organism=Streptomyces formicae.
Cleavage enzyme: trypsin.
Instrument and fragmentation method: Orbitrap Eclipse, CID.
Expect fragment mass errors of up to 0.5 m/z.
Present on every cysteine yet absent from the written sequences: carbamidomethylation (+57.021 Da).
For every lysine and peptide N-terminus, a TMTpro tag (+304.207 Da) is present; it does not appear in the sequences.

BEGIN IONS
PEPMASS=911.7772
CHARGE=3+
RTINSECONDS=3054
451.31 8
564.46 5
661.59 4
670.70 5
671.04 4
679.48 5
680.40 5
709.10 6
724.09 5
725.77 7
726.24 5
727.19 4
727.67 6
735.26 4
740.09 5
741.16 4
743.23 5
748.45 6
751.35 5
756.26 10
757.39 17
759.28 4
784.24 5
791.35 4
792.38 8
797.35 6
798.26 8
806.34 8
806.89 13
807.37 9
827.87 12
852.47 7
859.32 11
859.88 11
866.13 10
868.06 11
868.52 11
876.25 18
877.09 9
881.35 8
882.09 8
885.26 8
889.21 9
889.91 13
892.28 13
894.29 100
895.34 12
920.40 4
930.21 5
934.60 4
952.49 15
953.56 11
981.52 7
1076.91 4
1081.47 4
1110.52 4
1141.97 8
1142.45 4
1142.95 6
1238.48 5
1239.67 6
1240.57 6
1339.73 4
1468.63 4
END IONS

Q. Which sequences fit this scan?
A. STEETEEQTQDAQGSEDLK
Confidence in the match: 99%

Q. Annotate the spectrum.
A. 952.49 is y6, 827.87 is b12^2, 868.06 is y13-18^2, 953.56 is y6 isotope, 1141.97 is b18^2, 451.31 is y1, 981.52 is b6, 852.47 is b5, 748.45 is y11^2, 751.35 is b4, 564.46 is y2, 679.48 is y3, 1238.48 is b8, 1110.52 is b7, 1339.73 is b9

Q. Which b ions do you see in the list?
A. b4, b5, b6, b7, b8, b9, b12 and b18.

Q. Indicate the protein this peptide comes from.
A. Prokaryotic ubiquitin-like protein Pup (pup, A0A291Q4N8), residues 16 to 34.

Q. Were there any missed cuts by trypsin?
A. No.